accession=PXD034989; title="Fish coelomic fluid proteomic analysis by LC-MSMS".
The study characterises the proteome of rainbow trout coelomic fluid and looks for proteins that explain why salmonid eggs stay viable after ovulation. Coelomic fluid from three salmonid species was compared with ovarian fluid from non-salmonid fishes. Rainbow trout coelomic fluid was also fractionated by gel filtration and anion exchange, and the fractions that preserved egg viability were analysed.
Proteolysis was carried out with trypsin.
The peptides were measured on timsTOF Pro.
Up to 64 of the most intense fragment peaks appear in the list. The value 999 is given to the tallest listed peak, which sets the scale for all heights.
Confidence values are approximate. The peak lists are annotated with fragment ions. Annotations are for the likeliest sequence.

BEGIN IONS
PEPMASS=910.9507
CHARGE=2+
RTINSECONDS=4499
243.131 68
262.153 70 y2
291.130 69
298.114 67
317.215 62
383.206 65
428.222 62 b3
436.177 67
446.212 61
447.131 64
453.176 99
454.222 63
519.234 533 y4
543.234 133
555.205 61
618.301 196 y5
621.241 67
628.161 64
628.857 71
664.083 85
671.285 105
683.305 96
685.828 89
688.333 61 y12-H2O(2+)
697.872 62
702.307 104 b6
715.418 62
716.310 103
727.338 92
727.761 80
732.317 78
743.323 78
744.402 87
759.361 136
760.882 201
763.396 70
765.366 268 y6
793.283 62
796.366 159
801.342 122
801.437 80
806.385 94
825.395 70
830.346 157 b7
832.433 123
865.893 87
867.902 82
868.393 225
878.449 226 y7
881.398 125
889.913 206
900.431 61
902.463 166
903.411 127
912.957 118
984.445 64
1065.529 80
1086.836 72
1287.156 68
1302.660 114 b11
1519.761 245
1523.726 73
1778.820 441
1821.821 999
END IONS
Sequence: IWQC[+57.0215]GGQLLFVPC[+57.0215]SR
Confidence: fair
Next best: LWQC[+57.0215]GGQLLFVPC[+57.0215]SR [speculative]
Neutral mass: 1819.887 Da